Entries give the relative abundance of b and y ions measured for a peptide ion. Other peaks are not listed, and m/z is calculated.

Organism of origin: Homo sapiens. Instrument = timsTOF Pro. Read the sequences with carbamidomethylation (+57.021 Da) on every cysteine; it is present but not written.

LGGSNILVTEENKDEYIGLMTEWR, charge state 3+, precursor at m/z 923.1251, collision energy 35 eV
315.166 54 b4
361.198 43 y2
429.209 42 b5
490.241 16 y3
503.263 67 y8²⁺
542.293 31 b6
584.795 44 y9²⁺
591.289 100 y4
649.316 18 y10²⁺
655.377 42 b7
722.329 36 y5
735.875 34 b14²⁺
754.446 26 b8
800.397 76 b15²⁺
835.413 20 y6
881.928 48 b16²⁺
892.420 52 y14²⁺
892.435 42 y7
938.470 40 b17²⁺
956.941 47 y15²⁺
966.981 11 b18²⁺
1005.519 17 y8
1007.465 37 y16²⁺
1023.523 40 b19²⁺
1056.999 45 y17²⁺
1089.043 28 b20²⁺
1113.541 56 y18²⁺
1113.579 26 b11
1168.582 43 y9
1170.083 21 y19²⁺
1227.622 37 b12
1327.642 30 y23²⁺

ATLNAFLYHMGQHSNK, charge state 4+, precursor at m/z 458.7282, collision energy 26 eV
348.188 68 y3
485.247 49 y4
551.248 98 y9²⁺
670.327 100 y6
681.325 48 y11²⁺
716.843 77 y12²⁺
938.426 19 y8

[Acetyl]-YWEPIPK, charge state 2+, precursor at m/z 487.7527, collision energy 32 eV
244.166 46 y2
357.250 8 y3
454.302 60 y4
521.203 100 b3
618.256 12 b4

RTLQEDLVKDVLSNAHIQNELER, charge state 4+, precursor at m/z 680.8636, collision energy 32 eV
258.156 23 b2
304.162 19 y2
371.240 15 b3
372.188 25 b6²⁺
417.246 26 y3
428.730 27 b7²⁺
451.241 3 y7²⁺
478.264 24 b8²⁺
499.299 11 b4
519.770 19 y8²⁺
546.288 17 y4
555.289 20 y9²⁺
599.825 46 b10²⁺
612.310 14 y10²⁺
628.341 21 b5
649.359 22 b11²⁺
655.826 41 y11²⁺
660.331 18 y5
705.901 26 b12²⁺
712.368 18 y12²⁺
743.368 100 b6
749.417 22 b13²⁺
761.902 30 y13²⁺
788.390 44 y6
806.439 19 b14²⁺
819.416 35 y14²⁺
841.957 17 b15²⁺
856.452 36 b7
883.463 30 y15²⁺
901.474 52 y7
910.487 15 b16²⁺
932.997 22 y16²⁺
955.521 26 b8
1038.533 11 y8
1083.616 5 b9
1109.570 5 y9
1152.601 36 b20²⁺
1223.613 21 y10
1232.146 14 y21²⁺
1310.645 17 y11
1423.729 16 y12
1497.827 28 b13

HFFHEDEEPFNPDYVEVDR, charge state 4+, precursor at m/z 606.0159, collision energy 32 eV
285.135 61 b2
290.146 53 y2
389.214 32 y3
407.169 73 b6²⁺
432.203 62 b3
471.691 57 b7²⁺
496.738 35 y8²⁺
518.257 97 y4
536.212 70 b8²⁺
569.262 33 b4
584.738 62 b9²⁺
617.325 76 y5
715.294 31 b11²⁺
780.389 100 y6
813.331 43 b6
895.416 98 y7
942.374 34 b7
992.468 24 y8
1071.417 34 b8

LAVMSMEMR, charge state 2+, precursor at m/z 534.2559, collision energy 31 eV
284.197 27 b3
306.159 37 y2
435.202 52 y3
566.242 100 y4
653.275 93 y5
784.315 54 y6
883.383 51 y7
954.421 23 y8

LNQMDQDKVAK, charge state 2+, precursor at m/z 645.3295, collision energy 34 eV
317.218 100 y3
445.313 44 y4
560.340 42 y5
803.426 52 y7
934.466 15 y8
1062.525 59 y9